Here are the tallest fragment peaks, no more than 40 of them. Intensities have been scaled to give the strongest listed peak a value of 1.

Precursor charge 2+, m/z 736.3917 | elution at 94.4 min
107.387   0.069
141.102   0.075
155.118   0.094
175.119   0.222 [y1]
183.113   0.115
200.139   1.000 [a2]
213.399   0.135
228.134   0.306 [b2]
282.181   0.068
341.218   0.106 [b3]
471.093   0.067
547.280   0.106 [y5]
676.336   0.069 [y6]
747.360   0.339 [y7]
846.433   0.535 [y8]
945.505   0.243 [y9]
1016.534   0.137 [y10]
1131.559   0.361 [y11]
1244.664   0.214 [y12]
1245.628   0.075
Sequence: NLLDAVVAEGSVER, very high
Modifications: none
Molecular formula: C62H106N18O23
Calculated mass: 1470.7678 Da
Intensity explained: 84%
Backbone bonds with an ion: 9 of 13
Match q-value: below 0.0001
Precursor neutral mass: 1470.769 Da
Stretches of unproven order: N1-L2, G10-E13

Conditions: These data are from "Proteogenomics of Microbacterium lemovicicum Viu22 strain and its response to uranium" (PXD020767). organism=Microbacterium sp. LEw-1055. Conditions of this sample: strain: Viu22. Proteolysis: trypsin. Acquisition was done on Q Exactive HF.